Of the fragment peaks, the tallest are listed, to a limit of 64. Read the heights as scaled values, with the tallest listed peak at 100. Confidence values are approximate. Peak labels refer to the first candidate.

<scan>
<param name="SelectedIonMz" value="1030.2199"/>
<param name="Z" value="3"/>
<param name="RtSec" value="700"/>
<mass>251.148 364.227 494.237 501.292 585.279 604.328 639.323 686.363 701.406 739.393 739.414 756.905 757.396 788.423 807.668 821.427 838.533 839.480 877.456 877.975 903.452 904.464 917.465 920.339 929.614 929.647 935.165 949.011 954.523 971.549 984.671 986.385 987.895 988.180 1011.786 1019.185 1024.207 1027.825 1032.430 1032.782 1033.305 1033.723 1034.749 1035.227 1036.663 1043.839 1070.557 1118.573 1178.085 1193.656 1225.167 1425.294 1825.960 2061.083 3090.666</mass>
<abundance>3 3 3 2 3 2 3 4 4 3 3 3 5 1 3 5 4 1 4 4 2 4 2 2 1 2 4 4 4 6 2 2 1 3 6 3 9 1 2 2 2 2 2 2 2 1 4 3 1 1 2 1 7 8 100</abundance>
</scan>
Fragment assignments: 739.41 -> y6 | 1193.66 -> y11 | 251.15 -> b2 | 501.29 -> b4 | 701.41 -> b6 | 971.55 -> b8 | 756.91 -> b13++ | 877.46 -> b15++ | 1225.17 -> b23++ | 954.52 -> b8-NH3 | 904.46 -> b16-NH3++ | 1024.21 -> prec-H2O+++
Call: HLLHTVNRPDSELQLAAGNALVVHENLK (confidence 90%)
Mods: none
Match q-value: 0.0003
Neutral mass: 3087.638 Da
Stretches of unproven order: H1-L2, L3-H4, T5-V6, N7-R8, P9-L13, Q14-L15, G18-V22, H24-K28

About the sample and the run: The proteins had been digested by trypsin.